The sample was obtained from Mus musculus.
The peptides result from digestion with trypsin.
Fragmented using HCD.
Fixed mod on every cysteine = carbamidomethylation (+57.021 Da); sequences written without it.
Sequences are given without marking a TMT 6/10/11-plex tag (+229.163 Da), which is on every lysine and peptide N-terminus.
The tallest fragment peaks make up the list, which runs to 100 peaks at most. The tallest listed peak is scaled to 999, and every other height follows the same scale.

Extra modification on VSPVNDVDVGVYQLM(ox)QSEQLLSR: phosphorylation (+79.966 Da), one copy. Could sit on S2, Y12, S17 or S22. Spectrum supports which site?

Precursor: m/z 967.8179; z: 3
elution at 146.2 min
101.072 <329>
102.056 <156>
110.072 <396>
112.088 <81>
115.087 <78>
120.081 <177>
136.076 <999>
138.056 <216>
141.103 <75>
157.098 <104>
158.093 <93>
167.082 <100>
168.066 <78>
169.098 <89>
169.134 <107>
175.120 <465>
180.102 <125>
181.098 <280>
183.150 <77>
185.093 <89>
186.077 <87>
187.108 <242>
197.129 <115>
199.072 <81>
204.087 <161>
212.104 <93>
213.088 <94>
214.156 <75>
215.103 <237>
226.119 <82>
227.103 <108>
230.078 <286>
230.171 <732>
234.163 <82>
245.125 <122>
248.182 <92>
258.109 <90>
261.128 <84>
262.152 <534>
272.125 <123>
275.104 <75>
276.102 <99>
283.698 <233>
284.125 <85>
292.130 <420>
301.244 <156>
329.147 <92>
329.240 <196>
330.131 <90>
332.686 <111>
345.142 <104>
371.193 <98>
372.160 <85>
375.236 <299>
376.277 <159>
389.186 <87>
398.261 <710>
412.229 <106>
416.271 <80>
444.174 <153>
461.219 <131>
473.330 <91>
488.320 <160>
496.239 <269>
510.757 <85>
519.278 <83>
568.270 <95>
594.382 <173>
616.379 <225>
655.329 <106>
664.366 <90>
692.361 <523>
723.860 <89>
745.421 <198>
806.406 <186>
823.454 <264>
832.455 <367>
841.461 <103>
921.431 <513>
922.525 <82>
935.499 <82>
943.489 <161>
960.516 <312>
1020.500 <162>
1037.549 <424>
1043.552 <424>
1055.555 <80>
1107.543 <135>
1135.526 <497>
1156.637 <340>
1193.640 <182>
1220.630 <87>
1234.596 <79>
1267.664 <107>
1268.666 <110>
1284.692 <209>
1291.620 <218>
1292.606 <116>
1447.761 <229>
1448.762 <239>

VS(ph)PVNDVDVGVYQLM(ox)QSEQLLSR, with S2 as the site. What is seen for b4 at 692.361, b6 at 921.431 and b8 at 1135.526 fits S2 and does not fit Y12. The site that agrees with b4 at 692.361, b6 at 921.431 and b8 at 1135.526 is S2 and not S17. y2 at 262.152, b4 at 692.361 and b6 at 921.431 will fit S2 but will not fit S22.

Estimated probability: 99%
Interpreted peaks:
- immonium Q, 101.072
- immonium E, 102.056
- immonium R-17, 112.088
- immonium Y, 136.076
- VG internal, 157.098
- y1-17, 158.093
- PV-28 internal, 169.134
- y1, 175.120
- DV-28 internal, 187.108
- PV internal, 197.129
- DV internal, 215.103
- ND internal, 230.078
- intact tag, 230.171
- y2-17, 245.125
- EQ internal, 258.109
- LM(ox) internal, 261.128
- y2, 262.152
- DVG internal, 272.125
- M(ox)Q internal, 276.102
- YQ internal, 292.130
- a1, 301.244
- VND internal, 329.147
- b1, 329.240
- DVD internal, 330.131
- QSE internal, 345.142
- EQL internal, 371.193
- y3, 375.236
- QLM(ox) internal, 389.186
- b2-98, 398.261
- NDVD internal, 444.174
- y4, 488.320
- b2, 496.239
- b4-98, 594.382
- y5, 616.379
- a4, 664.366
- b4, 692.361
- y6, 745.421
- b5, 806.406
- b6-98, 823.454
- y7, 832.455
- b6, 921.431
- b7-98, 922.525
- y8-17, 943.489
- y8, 960.516
- b7, 1020.500
- b8-98, 1037.549
- y9-64, 1043.552
- y9, 1107.543
- b8, 1135.526
- y10-64, 1156.637
- b10-98, 1193.640
- y10, 1220.630
- b9, 1234.596
- y11-64, 1284.692
- b10, 1291.620
- y12-64, 1447.761
- y12-64 13C, 1448.762